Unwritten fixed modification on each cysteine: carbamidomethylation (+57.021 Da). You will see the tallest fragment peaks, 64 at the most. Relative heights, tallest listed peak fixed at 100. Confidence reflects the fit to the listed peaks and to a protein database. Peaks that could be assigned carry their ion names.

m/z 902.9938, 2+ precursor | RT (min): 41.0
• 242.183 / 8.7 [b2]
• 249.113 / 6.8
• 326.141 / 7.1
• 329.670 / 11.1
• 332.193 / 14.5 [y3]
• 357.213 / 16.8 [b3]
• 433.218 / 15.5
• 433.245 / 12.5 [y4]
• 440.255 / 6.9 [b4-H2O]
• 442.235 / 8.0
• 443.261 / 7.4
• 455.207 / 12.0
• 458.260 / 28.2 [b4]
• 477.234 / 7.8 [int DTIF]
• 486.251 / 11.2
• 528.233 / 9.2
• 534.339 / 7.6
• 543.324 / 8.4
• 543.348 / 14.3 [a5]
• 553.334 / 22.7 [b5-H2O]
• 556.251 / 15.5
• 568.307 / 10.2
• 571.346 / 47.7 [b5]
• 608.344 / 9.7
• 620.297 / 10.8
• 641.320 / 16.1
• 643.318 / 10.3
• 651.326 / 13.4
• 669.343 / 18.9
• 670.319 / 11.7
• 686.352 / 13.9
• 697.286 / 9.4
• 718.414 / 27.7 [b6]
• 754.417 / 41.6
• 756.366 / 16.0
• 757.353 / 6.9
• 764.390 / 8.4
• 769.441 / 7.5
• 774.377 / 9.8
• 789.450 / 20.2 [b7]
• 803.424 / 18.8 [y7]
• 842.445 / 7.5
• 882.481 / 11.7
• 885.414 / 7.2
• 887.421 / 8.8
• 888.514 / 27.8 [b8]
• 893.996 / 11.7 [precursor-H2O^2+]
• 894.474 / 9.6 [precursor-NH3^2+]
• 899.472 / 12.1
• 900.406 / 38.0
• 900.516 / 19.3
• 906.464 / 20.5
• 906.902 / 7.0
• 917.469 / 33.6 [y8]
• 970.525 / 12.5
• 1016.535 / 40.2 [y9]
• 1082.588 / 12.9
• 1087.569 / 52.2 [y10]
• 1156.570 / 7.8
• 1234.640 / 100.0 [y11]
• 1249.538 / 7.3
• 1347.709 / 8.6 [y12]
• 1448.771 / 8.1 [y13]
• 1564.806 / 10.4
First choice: LKDTIFAVNEQLTNAK
Confidence: 99%
Modified residues: none
Error: -0.0 ppm
Backbone bonds with an ion: 10 of 15
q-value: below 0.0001
Precursor neutral mass: 1803.973 Da

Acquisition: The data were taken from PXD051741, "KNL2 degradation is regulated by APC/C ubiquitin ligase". Species: Arabidopsis thaliana. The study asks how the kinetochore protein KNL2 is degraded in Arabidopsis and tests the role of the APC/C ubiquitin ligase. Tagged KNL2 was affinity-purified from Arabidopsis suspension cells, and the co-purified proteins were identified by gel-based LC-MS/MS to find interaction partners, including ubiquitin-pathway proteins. Experimental condition: extract: IgG bead affinity purification, in-gel tryptic digest. Peptides were produced with trypsin as the protease. Instrument used: maXis.